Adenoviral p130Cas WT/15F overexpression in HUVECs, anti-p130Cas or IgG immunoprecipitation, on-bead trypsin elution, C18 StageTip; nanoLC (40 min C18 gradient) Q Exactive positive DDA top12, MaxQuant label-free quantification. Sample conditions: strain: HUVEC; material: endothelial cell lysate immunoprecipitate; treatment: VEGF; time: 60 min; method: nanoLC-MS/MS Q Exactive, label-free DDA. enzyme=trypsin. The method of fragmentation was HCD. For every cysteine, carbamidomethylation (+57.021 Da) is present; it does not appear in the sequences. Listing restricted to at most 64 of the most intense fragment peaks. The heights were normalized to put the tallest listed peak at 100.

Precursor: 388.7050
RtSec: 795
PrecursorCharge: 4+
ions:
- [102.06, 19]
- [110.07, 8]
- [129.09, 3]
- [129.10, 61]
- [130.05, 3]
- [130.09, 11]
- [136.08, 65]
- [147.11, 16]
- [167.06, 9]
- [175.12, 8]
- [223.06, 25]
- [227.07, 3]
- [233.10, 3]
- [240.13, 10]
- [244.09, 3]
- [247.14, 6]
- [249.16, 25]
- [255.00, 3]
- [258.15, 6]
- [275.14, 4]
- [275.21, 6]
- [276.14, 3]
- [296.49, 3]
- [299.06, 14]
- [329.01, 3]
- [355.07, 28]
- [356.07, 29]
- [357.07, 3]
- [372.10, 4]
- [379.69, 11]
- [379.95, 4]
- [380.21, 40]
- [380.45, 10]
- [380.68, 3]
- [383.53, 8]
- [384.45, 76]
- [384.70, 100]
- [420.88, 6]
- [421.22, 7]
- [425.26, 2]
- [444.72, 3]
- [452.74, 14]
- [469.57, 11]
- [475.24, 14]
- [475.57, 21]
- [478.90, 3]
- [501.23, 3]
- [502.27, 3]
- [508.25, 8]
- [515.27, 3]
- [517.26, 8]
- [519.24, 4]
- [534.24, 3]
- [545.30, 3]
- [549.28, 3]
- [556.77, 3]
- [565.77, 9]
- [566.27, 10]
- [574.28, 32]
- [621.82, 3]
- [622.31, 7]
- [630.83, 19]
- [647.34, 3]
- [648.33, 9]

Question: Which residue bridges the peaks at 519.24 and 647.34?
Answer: With a residue mass of 128.09, lysine (K) matches the gap of 128.10.

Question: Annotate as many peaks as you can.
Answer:
- parent-NH3⁴⁺ 13C, 384.70
- parent-NH3⁴⁺, 384.45
- Y immonium, 136.08
- y1-H2O, 129.10
- b6-NH3²⁺, 380.21
- y9²⁺, 574.28
- y11³⁺ 13C, 475.57
- y10²⁺, 630.83
- E immonium, 102.06
- y1, 147.11
- y7²⁺, 452.74
- y11³⁺, 475.24
- y1-NH3, 130.09
- y6-H2O²⁺, 379.69
- y9-NH3²⁺ 13C, 566.27
- y9-NH3²⁺, 565.77
- b5, 648.33
- y8-H2O²⁺, 508.25
- y8²⁺, 517.26
- y10-NH3²⁺, 622.31
- y10³⁺ 13C, 421.22
- y2-H2O, 258.15
- y10³⁺, 420.88
- b2-NH3, 275.14
- y4, 519.24
- y5, 647.34
- b7-NH3²⁺, 444.72
- y4-H2O, 501.23
- int. NE, 244.09
- y10-H2O²⁺, 621.82
- b4-NH3, 502.27

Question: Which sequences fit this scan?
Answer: KYLNEKEKENEK (prob. 90%)